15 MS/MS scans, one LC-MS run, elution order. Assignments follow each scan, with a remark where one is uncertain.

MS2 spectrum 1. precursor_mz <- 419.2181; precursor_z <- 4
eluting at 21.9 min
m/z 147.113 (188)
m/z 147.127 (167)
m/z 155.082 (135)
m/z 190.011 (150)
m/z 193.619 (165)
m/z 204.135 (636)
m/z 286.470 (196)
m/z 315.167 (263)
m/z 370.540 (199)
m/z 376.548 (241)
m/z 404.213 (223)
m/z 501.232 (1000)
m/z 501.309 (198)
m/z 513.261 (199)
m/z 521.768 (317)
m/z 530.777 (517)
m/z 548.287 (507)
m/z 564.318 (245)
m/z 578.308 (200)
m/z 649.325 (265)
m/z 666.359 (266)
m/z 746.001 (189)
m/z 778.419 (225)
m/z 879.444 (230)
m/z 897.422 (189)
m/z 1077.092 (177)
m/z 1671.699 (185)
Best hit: YRLDTKPGEIN[Ammonia-loss]AEGK
Confidence in the match: 75%
Other contenders: something unlisted, 25%
Interpreted peaks: 147.113 (y1 +K) | 204.135 (y2 +G) | 404.213 (y4 +AE) | 501.232 (y5 +N[Ammonia-loss]) | 897.422 (y9) | 513.261 (y10++ +K) | 548.287 (b4) | 649.325 (b5 +T) | 530.777 (b9++) | 315.167 (y3-H2O) | 521.768 (b9-H2O++) | 578.308 (b10-H2O++) | 155.082 (internal PG)

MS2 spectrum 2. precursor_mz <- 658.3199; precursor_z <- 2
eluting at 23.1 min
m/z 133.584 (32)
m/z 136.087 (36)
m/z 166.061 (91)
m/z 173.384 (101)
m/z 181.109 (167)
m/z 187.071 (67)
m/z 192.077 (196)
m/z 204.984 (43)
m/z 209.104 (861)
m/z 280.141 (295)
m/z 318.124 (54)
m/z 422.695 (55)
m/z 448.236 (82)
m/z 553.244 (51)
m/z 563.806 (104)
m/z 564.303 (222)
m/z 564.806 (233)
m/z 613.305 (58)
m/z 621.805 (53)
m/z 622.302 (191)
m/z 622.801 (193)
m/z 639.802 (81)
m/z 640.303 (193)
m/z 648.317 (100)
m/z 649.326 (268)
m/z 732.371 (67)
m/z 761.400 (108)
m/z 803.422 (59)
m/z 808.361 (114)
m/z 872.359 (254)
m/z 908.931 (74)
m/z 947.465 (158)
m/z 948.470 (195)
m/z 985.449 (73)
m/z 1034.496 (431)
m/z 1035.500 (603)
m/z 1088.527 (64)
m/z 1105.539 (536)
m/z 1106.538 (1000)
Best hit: AHASGELAEIC[Carbamidomethyl]R with an M+2 precursor
Confidence in the match: 99%
Interpreted peaks: 448.236 (y3 +IC[Carbamidomethyl]R) | 648.317 (y5 +AE) | 761.400 (y6 +L) | 947.465 (y8 +GE) | 1034.496 (y9 +S) | 1105.539 (y10 +A) | 621.805 (y11++ +H) | 209.104 (b2 +AH) | 280.141 (b3 +A) | 553.244 (b6 +SGE) | 318.124 (y2-NH3) | 181.109 (a2) | 622.302 (y11++ M+1) | 622.801 (y11++ M+2) | 649.326 (y5 M+1) | 948.470 (y8 M+1) | 1035.500 (y9 M+1) | 1106.538 (y10 M+1)

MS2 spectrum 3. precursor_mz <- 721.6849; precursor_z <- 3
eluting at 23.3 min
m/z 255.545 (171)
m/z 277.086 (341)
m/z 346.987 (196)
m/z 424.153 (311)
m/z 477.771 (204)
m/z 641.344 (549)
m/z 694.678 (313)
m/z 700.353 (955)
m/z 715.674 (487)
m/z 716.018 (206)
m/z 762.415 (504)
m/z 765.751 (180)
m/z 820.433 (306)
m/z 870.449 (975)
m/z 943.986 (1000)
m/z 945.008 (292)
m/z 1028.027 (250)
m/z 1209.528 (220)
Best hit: M[Oxidation]EFTDGGKPTEPLKDTGPAR
Confidence in the match: 90%
Interpreted peaks: 477.771 (y9++) | 641.344 (y12++ +PTE) | 762.415 (y15++ +GGK) | 870.449 (y17++ +TD) | 943.986 (y18++ +F) | 277.086 (b2 +M[Oxidation]E) | 424.153 (b3 +F) | 700.353 (p-CH4SO+++) | 715.674 (p-H2O+++) | 716.018 (p-NH3+++)

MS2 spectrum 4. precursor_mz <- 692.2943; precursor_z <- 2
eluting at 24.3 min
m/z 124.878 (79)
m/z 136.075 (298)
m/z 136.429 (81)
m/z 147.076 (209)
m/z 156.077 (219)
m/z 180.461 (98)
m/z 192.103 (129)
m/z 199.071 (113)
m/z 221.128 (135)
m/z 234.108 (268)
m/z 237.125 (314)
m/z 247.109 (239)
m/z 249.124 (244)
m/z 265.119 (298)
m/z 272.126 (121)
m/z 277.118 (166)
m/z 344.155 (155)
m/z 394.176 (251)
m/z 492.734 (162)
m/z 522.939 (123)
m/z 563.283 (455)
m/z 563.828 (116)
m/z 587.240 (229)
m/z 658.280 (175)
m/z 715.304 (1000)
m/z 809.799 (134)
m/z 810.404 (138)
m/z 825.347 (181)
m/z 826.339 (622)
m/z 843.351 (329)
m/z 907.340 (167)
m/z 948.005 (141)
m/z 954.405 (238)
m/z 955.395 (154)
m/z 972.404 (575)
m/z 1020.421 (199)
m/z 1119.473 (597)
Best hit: YTFEQGANESTH
Confidence in the match: 99%
Interpreted peaks: 156.077 (y1 +H) | 344.155 (y3 +ST) | 587.240 (y5 +NE) | 658.280 (y6 +A) | 715.304 (y7 +G) | 843.351 (y8 +Q) | 972.404 (y9 +E) | 1119.473 (y10 +F) | 265.119 (b2 +YT) | 825.347 (y8-H2O) | 826.339 (y8-NH3) | 954.405 (y9-H2O) | 247.109 (b2-H2O) | 394.176 (b3-H2O) | 237.125 (a2) | 221.128 (internal TF-CO) | 249.124 (internal TF) | 277.118 (internal FE) | 136.075 (immonium Y)

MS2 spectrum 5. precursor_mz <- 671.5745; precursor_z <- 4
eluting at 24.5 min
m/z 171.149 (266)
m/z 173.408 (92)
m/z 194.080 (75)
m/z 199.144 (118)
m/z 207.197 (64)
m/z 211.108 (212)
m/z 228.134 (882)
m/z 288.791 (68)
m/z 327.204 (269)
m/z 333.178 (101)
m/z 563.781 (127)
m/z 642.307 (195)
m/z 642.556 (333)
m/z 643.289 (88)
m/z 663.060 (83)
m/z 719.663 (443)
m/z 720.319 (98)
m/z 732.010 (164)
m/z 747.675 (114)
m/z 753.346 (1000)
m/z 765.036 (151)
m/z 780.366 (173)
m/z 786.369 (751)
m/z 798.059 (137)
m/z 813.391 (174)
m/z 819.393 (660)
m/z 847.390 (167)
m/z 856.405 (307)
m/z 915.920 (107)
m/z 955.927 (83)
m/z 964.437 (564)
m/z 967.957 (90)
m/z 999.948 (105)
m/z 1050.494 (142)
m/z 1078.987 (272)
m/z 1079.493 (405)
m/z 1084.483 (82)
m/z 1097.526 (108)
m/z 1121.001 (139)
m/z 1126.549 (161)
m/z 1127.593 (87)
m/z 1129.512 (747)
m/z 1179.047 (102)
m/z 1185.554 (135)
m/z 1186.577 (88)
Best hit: VQVVTGTAPHGQGHETSW[Dioxidation]SM[Oxidation]IVADK
Confidence in the match: 80%
Other contenders: something unlisted, 20%
Interpreted peaks: 333.178 (y3 +ADK) | 1185.554 (y10) | 847.390 (y15++) | 915.920 (y16++ +H) | 964.437 (y17++ +P) | 643.289 (y17+++) | 999.948 (y18++ +A) | 1050.494 (y19++ +T) | 1078.987 (y20++ +G) | 719.663 (y20+++) | 1129.512 (y21++ +T) | 753.346 (y21+++) | 1179.047 (y22++ +V) | 786.369 (y22+++) | 819.393 (y23+++ +V) | 228.134 (b2 +VQ) | 327.204 (b3 +V) | 955.927 (y17-NH3++) | 967.957 (y18-CH4SO++) | 1121.001 (y21-NH3++) | 211.108 (b2-NH3) | 171.149 (internal VV-CO) | 199.144 (internal VV) | 1079.493 (y20++ M+1)

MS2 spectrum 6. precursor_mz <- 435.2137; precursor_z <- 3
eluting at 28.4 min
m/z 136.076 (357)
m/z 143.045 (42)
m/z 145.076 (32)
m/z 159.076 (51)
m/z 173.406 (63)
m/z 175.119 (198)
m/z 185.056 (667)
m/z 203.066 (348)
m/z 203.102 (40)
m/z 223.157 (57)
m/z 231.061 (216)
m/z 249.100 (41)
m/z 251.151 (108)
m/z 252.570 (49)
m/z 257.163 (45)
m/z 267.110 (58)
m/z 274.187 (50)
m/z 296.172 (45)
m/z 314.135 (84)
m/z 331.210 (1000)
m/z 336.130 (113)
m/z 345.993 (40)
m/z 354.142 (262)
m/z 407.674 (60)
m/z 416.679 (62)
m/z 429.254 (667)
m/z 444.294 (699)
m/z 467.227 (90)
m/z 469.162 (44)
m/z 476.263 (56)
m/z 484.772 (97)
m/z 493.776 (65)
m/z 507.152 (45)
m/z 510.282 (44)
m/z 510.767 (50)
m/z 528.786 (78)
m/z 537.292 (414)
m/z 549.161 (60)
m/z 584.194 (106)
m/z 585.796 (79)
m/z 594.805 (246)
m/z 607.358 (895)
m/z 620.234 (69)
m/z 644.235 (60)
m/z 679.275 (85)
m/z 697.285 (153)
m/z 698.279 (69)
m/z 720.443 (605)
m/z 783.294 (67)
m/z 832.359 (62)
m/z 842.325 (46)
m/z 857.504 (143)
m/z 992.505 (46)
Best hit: DDSEHLYLGVR
Confidence in the match: 99%
Interpreted peaks: 175.119 (y1 +R) | 274.187 (y2 +V) | 331.210 (y3 +G) | 444.294 (y4 +L) | 607.358 (y5 +Y) | 720.443 (y6 +L) | 857.504 (y7 +H) | 429.254 (y7++) | 493.776 (y8++ +E) | 537.292 (y9++ +S) | 594.805 (y10++ +D) | 231.061 (b2 +DD) | 584.194 (b5 +SEH) | 697.285 (b6 +L) | 257.163 (y2-NH3) | 484.772 (y8-H2O++) | 585.796 (y10-H2O++) | 679.275 (b6-H2O) | 203.066 (a2) | 223.157 (internal HL-CO) | 249.100 (internal EH-H2O) | 251.151 (internal HL) | 267.110 (internal EH) | 336.130 (internal SEH-H2O) | 354.142 (internal SEH) | 467.227 (internal SEHL) | 136.076 (immonium Y)

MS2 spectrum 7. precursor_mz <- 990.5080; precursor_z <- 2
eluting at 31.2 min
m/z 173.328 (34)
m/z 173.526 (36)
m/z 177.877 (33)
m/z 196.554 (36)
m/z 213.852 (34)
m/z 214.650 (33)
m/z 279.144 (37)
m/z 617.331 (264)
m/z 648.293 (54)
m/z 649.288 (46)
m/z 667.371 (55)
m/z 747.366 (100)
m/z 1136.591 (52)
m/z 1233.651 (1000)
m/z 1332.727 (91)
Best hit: GQSEVFVPPSGHVAGVWAR
Confidence in the match: 60%
Other contenders: something unlisted, 40%
Interpreted peaks: 1136.591 (y11) | 1233.651 (y12 +P) | 617.331 (y12++) | 1332.727 (y13 +V) | 648.293 (b6) | 747.366 (b7 +V)

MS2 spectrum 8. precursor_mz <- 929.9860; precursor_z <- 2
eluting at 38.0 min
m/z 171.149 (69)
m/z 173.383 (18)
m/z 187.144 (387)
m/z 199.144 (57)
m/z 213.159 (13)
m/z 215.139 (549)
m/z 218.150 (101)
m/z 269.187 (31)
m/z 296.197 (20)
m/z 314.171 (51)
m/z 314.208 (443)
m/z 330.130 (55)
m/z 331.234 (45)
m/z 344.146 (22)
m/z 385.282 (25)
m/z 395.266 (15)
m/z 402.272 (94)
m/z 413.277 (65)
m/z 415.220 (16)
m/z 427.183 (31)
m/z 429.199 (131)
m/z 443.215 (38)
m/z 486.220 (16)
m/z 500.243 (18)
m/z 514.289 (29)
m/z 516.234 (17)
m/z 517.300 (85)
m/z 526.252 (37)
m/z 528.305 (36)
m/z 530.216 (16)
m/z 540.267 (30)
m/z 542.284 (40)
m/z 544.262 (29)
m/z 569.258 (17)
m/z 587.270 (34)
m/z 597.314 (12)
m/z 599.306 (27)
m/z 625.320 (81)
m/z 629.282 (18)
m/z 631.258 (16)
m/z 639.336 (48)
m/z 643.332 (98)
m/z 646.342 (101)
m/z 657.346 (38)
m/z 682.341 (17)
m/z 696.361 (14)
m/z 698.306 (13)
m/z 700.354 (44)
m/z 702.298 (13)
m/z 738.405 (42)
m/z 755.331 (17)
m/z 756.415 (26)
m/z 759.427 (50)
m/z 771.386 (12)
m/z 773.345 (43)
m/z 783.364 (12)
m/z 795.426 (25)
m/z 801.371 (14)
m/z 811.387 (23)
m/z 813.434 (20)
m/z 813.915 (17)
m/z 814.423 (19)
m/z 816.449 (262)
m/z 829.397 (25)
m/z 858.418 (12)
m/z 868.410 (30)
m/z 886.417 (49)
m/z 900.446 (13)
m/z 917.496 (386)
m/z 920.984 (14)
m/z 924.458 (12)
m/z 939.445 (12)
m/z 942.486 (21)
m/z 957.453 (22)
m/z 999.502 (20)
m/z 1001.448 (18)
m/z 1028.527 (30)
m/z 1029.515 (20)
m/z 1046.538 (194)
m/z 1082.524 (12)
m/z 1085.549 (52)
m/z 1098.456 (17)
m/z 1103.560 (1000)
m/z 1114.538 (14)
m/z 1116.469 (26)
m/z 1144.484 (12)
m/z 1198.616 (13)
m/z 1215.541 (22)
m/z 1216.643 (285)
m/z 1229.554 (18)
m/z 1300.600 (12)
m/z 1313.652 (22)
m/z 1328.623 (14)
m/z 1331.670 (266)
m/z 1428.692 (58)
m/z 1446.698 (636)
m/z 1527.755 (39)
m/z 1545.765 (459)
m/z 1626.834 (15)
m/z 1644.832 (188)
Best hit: TIVVDDLGETGLEDAIAK
Confidence in the match: 99%
Interpreted peaks: 218.150 (y2 +AK) | 331.234 (y3 +I) | 402.272 (y4 +A) | 517.300 (y5 +D) | 646.342 (y6 +E) | 759.427 (y7 +L) | 816.449 (y8 +G) | 917.496 (y9 +T) | 1046.538 (y10 +E) | 1103.560 (y11 +G) | 1216.643 (y12 +L) | 1331.670 (y13 +D) | 1446.698 (y14 +D) | 1545.765 (y15 +V) | 1644.832 (y16 +V) | 215.139 (b2 +TI) | 314.208 (b3 +V) | 413.277 (b4 +V) | 528.305 (b5 +D) | 643.332 (b6 +D) | 756.415 (b7 +L) | 813.434 (b8 +G) | 942.486 (b9 +E) | 1028.527 (y10-H2O) | 1029.515 (y10-NH3) | 1085.549 (y11-H2O) | 1313.652 (y13-H2O) | 1428.692 (y14-H2O) | 1527.755 (y15-H2O) | 1626.834 (y16-H2O) | 813.915 (y16-H2O++) | 296.197 (b3-H2O) | 395.266 (b4-H2O) | 625.320 (b6-H2O) | 738.405 (b7-H2O) | 795.426 (b8-H2O) | 187.144 (a2) | 385.282 (a4) | 920.984 (p-H2O++) | 171.149 (internal VV-CO) | 199.144 (internal VV) | 213.159 (internal IV) | 314.171 (internal VVD) | 330.130 (internal VDD) | 344.146 (internal DDL) | 429.199 (internal VVDD) | 443.215 (internal VDDL) | 814.423 (y16-H2O++ M+1)

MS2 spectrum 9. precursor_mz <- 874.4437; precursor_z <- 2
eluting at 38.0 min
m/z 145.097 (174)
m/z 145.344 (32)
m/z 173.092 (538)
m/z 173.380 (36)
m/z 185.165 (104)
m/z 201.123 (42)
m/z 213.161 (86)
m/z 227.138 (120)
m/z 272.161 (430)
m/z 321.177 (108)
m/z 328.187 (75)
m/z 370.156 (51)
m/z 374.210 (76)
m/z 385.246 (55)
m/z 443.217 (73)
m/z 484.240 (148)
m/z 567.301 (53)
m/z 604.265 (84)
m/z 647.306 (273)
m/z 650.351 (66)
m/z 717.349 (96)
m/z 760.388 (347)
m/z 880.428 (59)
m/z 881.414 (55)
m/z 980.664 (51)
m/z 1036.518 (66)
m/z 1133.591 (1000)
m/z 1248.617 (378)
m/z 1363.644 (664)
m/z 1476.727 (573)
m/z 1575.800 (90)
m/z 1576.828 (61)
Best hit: TAVLDDPYILYYSSK
Confidence in the match: 99%
Interpreted peaks: 321.177 (y3 +SSK) | 484.240 (y4 +Y) | 647.306 (y5 +Y) | 760.388 (y6 +L) | 1133.591 (y9 +PYI) | 567.301 (y9++) | 1248.617 (y10 +D) | 1363.644 (y11 +D) | 1476.727 (y12 +L) | 1575.800 (y13 +V) | 173.092 (b2 +TA) | 272.161 (b3 +V) | 385.246 (b4 +L) | 145.097 (a2) | 185.165 (internal VL-CO) | 213.161 (internal VL) | 328.187 (internal VLD) | 374.210 (internal PYI) | 443.217 (internal VLDD)

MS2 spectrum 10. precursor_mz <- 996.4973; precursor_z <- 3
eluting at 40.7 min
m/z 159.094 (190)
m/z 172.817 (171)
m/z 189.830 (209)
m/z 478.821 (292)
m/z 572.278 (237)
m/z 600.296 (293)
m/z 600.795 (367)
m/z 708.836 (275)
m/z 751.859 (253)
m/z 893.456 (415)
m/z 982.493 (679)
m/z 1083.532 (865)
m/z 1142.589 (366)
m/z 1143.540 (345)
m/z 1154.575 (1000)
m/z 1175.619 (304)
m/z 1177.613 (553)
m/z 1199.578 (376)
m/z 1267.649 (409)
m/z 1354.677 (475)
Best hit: NVFTHTNSIQGYASLSLATYNN[Deamidated]LTQTK
Confidence in the match: 25%
Other contenders: NVFTHTNSIQGYASLSLATYN[Deamidated]NLTQTK, 15%; NVFTHTNSIQGYASLSLATYNNLTQ[Deamidated]TK, 15%; something unlisted, 45%
The peaks do not settle the modification site.
Interpreted peaks, assuming the first: 982.493 (y8) | 1083.532 (y9 +T) | 1154.575 (y10 +A) | 1267.649 (y11 +L) | 1354.677 (y12 +S) | 1199.578 (b11) | 600.296 (b11++) | 708.836 (b13-NH3++) | 751.859 (b14-H2O++) | 600.795 (b11++ M+1)

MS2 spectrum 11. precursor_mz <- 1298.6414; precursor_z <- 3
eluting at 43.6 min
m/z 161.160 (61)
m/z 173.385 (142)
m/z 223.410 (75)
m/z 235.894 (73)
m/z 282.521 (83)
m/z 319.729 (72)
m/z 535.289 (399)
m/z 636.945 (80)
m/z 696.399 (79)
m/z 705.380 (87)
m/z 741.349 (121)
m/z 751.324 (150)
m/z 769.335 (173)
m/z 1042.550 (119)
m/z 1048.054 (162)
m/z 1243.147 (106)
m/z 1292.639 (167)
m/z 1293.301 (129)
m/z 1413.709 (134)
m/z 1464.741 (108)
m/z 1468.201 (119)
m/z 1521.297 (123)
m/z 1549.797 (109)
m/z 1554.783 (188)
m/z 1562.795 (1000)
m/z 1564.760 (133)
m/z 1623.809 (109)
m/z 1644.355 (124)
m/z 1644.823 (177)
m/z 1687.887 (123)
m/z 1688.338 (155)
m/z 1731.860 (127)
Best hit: LSGSSSSYPTTQTLDAQANGLC[Carbamidomethyl]LDKFAQFVGIPYQK with an M+1 precursor
Confidence in the match: 55%
Other contenders: something unlisted, 45%
Interpreted peaks: 535.289 (y4) | 1562.795 (y28++) | 1644.355 (y29++ +Y) | 769.335 (b8) | 751.324 (b8-H2O) | 1292.639 (p-NH3+++)

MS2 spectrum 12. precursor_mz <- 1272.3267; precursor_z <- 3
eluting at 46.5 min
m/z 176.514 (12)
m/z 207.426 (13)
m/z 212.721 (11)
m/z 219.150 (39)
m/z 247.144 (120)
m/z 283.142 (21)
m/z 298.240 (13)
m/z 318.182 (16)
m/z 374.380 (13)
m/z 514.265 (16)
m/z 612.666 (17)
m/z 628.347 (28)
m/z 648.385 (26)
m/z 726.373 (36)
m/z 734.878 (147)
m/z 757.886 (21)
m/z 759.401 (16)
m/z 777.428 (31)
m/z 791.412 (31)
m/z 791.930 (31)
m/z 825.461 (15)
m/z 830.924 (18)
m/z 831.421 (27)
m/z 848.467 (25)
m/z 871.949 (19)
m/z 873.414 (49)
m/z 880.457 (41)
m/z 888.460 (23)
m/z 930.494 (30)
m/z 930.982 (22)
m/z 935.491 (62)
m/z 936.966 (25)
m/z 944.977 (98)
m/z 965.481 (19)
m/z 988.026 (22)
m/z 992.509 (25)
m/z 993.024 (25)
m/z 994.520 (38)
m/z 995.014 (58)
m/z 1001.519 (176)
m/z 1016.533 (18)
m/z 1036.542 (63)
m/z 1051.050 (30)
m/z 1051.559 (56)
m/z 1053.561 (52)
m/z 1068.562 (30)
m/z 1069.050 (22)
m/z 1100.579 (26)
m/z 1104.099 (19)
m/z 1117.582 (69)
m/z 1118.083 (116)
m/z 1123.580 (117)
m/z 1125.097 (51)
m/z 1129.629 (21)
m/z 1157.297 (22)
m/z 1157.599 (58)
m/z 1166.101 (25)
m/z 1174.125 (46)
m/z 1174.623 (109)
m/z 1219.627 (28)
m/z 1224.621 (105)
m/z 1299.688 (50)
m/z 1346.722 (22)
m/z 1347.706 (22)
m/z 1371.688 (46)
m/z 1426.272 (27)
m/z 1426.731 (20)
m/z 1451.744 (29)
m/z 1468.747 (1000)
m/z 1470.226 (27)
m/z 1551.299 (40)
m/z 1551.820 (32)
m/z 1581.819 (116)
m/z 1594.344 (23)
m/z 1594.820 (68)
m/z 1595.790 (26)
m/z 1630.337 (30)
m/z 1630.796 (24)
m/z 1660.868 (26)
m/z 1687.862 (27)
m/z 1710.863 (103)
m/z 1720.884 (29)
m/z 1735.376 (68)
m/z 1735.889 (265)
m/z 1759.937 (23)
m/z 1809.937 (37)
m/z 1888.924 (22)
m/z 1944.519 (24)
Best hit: VFVPNASYSGPVKPSLSQFVELPFTSTSAEFNVLR
Confidence in the match: 99%
Interpreted peaks: 648.385 (y5) | 777.428 (y6 +E) | 848.467 (y7 +A) | 935.491 (y8 +S) | 1036.542 (y9 +T) | 1123.580 (y10 +S) | 1224.621 (y11 +T) | 1371.688 (y12 +F) | 1468.747 (y13 +P) | 734.878 (y13++) | 1581.819 (y14 +L) | 791.412 (y14++) | 1710.863 (y15 +E) | 1809.937 (y16 +V) | 1594.344 (y29++) | 1735.376 (y32++ +PNA) | 247.144 (b2 +VF) | 628.347 (b6) | 965.481 (b9 +SYS) | 1346.722 (b13) | 1117.582 (b21++) | 1174.125 (b22++ +L) | 759.401 (y6-H2O) | 831.421 (y7-NH3) | 1451.744 (y13-NH3) | 726.373 (y13-NH3++) | 1426.731 (b14-NH3) | 994.520 (b19-H2O++) | 995.014 (b19-NH3++) | 219.150 (a2) | 283.142 (internal PNA) | 1118.083 (b21++ M+1) | 1174.623 (b22++ M+1) | 1735.889 (y32++ M+1)

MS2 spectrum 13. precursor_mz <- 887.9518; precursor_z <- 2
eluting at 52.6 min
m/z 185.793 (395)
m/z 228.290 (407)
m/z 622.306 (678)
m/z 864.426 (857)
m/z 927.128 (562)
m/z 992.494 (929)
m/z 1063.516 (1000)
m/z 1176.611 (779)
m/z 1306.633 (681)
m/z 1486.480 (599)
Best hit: N[Deamidated]LLQELAQLEGEFNR
Confidence in the match: 75%
Other contenders: NLLQ[Deamidated]ELAQLEGEFNR, 15%
Interpreted peaks, assuming the first: 622.306 (y5) | 864.426 (y7 +LE) | 992.494 (y8 +Q) | 1063.516 (y9 +A) | 1176.611 (y10 +L)

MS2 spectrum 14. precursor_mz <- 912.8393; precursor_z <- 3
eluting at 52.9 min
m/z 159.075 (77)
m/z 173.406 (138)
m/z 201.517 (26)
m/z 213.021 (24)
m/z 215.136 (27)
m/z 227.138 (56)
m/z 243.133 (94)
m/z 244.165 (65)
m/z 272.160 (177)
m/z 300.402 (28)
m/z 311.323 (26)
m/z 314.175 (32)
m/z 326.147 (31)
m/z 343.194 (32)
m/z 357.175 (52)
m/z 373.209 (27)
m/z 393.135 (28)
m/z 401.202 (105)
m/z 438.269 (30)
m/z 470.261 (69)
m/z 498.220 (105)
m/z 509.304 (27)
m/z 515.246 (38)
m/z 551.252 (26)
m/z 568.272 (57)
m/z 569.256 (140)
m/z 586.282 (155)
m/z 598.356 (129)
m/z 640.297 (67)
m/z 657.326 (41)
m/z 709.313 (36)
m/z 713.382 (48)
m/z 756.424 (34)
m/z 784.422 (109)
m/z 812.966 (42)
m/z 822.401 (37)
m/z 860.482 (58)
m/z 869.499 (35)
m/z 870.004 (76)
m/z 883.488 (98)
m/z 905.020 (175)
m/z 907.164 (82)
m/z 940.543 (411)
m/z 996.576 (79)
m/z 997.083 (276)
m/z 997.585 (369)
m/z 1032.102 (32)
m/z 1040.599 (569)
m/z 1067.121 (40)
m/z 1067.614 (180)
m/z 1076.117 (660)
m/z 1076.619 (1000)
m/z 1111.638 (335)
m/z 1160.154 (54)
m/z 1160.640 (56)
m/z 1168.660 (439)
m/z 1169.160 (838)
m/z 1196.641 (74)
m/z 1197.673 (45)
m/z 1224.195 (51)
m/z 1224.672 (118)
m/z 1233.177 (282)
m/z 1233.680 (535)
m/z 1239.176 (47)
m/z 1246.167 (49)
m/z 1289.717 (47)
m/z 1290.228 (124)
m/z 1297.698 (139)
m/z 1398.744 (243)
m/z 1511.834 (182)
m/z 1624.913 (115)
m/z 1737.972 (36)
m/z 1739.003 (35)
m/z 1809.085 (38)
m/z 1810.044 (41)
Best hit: SALQ[Deamidated]NAASIAALLLTTEALVADKPEPK
Confidence in the match: 98%
Interpreted peaks: 244.165 (y2 +PK) | 373.209 (y3 +E) | 470.261 (y4 +P) | 598.356 (y5 +K) | 713.382 (y6 +D) | 784.422 (y7 +A) | 883.488 (y8 +V) | 996.576 (y9 +L) | 1067.614 (y10 +A) | 1196.641 (y11 +E) | 1297.698 (y12 +T) | 1398.744 (y13 +T) | 1511.834 (y14 +L) | 756.424 (y14++) | 1624.913 (y15 +L) | 812.966 (y15++) | 869.499 (y16++ +L) | 905.020 (y17++ +A) | 940.543 (y18++ +A) | 997.083 (y19++ +I) | 1040.599 (y20++ +S) | 1076.117 (y21++ +A) | 1111.638 (y22++ +A) | 1168.660 (y23++ +N) | 1233.177 (y24++ +Q[Deamidated]) | 1289.717 (y25++ +L) | 159.075 (b2 +SA) | 272.160 (b3 +L) | 401.202 (b4 +Q[Deamidated]) | 515.246 (b5 +N) | 586.282 (b6 +A) | 657.326 (b7 +A) | 227.138 (y2-NH3) | 1032.102 (y20-NH3++) | 1067.121 (y21-H2O++) | 1160.154 (y23-NH3++) | 1224.672 (y24-NH3++) | 498.220 (b5-NH3) | 568.272 (b6-H2O) | 569.256 (b6-NH3) | 640.297 (b7-NH3) | 907.164 (p-NH3+++) | 243.133 (internal LQ[Deamidated]) | 357.175 (internal LQ[Deamidated]N) | 997.585 (y19++ M+1) | 1076.619 (y21++ M+1) | 1169.160 (y23++ M+1) | 1233.680 (y24++ M+1) | 1290.228 (y25++ M+1)

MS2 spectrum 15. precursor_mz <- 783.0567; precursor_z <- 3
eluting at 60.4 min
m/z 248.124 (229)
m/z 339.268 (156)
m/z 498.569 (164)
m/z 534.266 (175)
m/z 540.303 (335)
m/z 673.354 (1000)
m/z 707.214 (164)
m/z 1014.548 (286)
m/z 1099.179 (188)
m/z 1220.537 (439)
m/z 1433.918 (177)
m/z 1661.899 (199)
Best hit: GAYELLEDAEEILDLPVGATTQ
Confidence in the match: 60%
Other contenders: something unlisted, 40%
Interpreted peaks: 248.124 (y2 +TQ) | 673.354 (y7) | 1014.548 (y10 +LDL) | 534.266 (b5) | 1220.537 (b11)

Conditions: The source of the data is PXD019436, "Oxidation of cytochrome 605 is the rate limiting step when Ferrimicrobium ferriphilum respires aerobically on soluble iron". Material from Ferrimicrobium acidiphilum DSM 19497 was analysed. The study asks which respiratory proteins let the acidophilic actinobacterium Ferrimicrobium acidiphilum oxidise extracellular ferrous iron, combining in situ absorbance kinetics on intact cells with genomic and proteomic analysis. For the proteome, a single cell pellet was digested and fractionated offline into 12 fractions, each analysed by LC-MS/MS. Recorded for this sample: strain: DSM 19497; material: cells. Protease: trypsin. Spectra were recorded on Orbitrap Fusion using HCD fragmentation.